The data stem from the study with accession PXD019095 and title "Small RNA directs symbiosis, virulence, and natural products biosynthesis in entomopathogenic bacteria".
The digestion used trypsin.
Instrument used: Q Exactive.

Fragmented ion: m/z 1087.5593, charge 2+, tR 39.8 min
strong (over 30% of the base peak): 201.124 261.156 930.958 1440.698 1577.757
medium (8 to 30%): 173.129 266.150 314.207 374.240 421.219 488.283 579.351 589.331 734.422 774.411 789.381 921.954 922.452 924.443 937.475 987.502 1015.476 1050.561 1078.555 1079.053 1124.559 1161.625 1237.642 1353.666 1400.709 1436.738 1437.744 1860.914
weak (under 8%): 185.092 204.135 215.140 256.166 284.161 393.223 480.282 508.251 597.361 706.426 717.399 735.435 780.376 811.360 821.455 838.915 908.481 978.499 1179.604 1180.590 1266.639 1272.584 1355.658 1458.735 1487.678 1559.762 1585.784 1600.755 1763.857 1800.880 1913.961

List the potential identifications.
SLLPSVHSSSEIYGQTNIGGK, probability 99%

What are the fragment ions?
930.958: y18++; 261.156: y3+; 1577.757: y15+; 201.124: b2+; 1440.698: y14+; 774.411: y8+; 937.475: y9+; 789.381: y15++; 987.502: y19++; 1860.914: y18+; 1079.053: p-NH3++; 922.452: y18-NH3++; 1237.642: b12+; 589.331: y6+; 734.422: b7+; 1353.666: y13+; 173.129: a2+; 374.240: y4+; 314.207: b3+; 488.283: y5+; 1400.709: b13+; 1078.555: p-H2O++; 921.954: y18-H2O++; 579.351: b6-H2O+; 266.150: int PSV-H2O; 1124.559: b11+; 1050.561: y10+; 421.219: int PSVH; 1266.639: y12+; 821.455: b8+; 204.135: y2+; 1585.784: b15+; 597.361: b6+; 1913.961: b18+; 706.426: a7+; 1179.604: y11+; 1763.857: y17+; 1800.880: b17+; 838.915: y16++; 735.435: b7+ isotope; 284.161: int PSV; 508.251: int PSVHS; 908.481: b9+; 780.376: y15-H2O++; 185.092: int PS; 978.499: y19-H2O++; 1180.590: y11+ isotope; 480.282: b5-H2O+

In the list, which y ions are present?
y2, y3, y4, y5, y6, y8, y9, y10, y11, y12, y13, y14, y15, y16, y17, y18 and y19.